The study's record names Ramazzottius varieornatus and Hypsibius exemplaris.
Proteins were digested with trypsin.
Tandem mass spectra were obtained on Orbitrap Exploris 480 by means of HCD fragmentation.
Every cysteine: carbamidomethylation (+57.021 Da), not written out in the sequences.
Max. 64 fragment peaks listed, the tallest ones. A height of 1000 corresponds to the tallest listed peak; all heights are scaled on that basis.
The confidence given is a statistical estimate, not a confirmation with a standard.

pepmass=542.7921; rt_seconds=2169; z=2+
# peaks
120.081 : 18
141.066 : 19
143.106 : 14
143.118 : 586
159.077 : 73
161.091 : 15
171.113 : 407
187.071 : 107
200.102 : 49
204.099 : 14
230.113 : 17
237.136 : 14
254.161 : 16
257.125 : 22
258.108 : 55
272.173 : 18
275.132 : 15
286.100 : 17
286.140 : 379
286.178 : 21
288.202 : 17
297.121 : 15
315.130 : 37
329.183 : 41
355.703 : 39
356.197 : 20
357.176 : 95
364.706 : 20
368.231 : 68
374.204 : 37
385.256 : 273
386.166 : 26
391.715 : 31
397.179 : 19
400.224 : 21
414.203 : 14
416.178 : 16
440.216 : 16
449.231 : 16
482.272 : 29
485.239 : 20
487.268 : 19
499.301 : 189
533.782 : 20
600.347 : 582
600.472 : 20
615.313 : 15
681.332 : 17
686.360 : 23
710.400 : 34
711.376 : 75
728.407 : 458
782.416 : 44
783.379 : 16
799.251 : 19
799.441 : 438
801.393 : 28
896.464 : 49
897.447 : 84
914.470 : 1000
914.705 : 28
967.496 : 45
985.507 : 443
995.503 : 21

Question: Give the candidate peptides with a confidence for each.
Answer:
1) VADAQTNPRL, probability 99%

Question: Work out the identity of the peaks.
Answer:
m/z 143.12: a2
m/z 159.08: AD-CO internal
m/z 171.11: b2
m/z 187.07: AD internal
m/z 200.10: AQ internal
m/z 230.11: QT internal
m/z 254.16: PR internal
m/z 258.11: ADA internal
m/z 286.14: b3
m/z 288.20: y2
m/z 315.13: DAQ internal
m/z 329.18: a4
m/z 355.70: y6-H2O²⁺
m/z 356.20: y6-NH3²⁺
m/z 357.18: b4
m/z 364.71: y6²⁺
m/z 368.23: y3-NH3
m/z 385.26: y3
m/z 386.17: ADAQ internal
m/z 391.72: y7-NH3²⁺
m/z 400.22: y7²⁺
m/z 416.18: DAQT internal
m/z 482.27: y4-NH3
m/z 485.24: b5
m/z 499.30: y4
m/z 533.78: prec-H2O²⁺
m/z 600.35: y5
m/z 710.40: y6-H2O
m/z 711.38: y6-NH3
m/z 728.41: y6
m/z 782.42: y7-NH3
m/z 799.44: y7
m/z 896.46: y8-H2O
m/z 897.45: y8-NH3
m/z 914.47: y8
m/z 967.50: y9-H2O
m/z 985.51: y9

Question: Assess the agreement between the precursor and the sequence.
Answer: The theoretical m/z is 542.7909, which gives an error of +2.2 ppm.